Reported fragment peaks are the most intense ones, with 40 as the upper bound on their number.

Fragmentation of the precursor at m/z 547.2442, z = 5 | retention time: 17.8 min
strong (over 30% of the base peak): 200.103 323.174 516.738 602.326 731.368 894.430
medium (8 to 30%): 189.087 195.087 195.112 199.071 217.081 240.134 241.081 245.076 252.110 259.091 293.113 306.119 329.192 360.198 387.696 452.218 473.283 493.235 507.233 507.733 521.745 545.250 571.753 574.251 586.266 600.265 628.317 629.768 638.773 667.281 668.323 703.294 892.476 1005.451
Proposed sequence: HGEWRPSYEK(cam)EEDEEEGQRER (confidence 45%) / HGEWRPSYE(cam)KEEDEEEGQRER (confidence 10%) / (cam)-HGEWRPSYEKEEDEEEGQRER (confidence 10%)
Too few site-determining ions to place the modification firmly.
Neutral mass: 2731.185 Da
Annotated peaks, taking the likeliest candidate:
y8^2: 516.74
y5^2: 323.17
y9^2: 574.25
b2: 195.09
b9^2: 571.75
y10^2: 638.77
y6^2: 387.70
y7^2: 452.22
y8-H2O^2: 507.73
y5-NH3: 628.32
b8^2: 507.23
y11^2: 703.29
y10-H2O^2: 629.77
b3-H2O: 306.12

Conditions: The enzyme used for digestion was trypsin. The technique used to fragment the peptides was HCD.